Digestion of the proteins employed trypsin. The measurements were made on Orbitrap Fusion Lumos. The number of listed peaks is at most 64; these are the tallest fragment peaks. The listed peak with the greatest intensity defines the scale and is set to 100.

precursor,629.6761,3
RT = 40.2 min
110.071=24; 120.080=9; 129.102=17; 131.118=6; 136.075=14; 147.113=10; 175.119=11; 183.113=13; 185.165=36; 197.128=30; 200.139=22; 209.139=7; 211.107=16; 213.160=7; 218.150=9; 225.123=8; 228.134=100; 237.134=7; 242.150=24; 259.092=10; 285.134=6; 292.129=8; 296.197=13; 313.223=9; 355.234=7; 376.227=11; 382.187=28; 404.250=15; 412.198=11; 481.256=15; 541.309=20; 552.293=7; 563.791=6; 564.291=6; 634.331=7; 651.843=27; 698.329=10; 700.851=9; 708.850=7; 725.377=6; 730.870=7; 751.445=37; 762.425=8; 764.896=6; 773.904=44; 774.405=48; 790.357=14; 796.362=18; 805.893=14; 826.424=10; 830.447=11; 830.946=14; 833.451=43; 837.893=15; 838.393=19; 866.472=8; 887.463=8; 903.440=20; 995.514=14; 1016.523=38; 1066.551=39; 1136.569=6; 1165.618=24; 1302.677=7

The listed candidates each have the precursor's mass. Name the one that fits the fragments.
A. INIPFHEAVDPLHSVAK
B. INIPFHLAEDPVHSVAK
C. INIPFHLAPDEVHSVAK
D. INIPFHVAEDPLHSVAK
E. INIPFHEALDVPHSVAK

Option D. b and y ion matches: 16 for A, 12 for B, 12 for C, 18 for D and 12 for E.

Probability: 99%
Assignments: 110.071 (imm H) | 120.080 (imm F) | 129.102 (y1-H2O) | 147.113 (y1) | 200.139 (a2) | 209.139 (HV-CO internal) | 211.107 (b2-NH3) | 218.150 (y2) | 228.134 (b2) | 237.134 (HV internal) | 285.134 (FH internal) | 313.223 (a3) | 376.227 (y7++) | 382.187 (PFH internal) | 404.250 (y4) | 481.256 (PFHV internal) | 541.309 (y5) | 552.293 (PFHVA internal) | 651.843 (y12++) | 725.377 (y13++) | 751.445 (y7) | 764.896 (y14-H2O++) | 773.904 (y14++) | 774.405 (y14++ iso1) | 830.447 (y15++) | 830.946 (y15++ iso1) | 866.472 (y8) | 887.463 (y16++) | 995.514 (y9) | 1066.551 (y10) | 1136.569 (b10) | 1165.618 (y11) | 1302.677 (y12)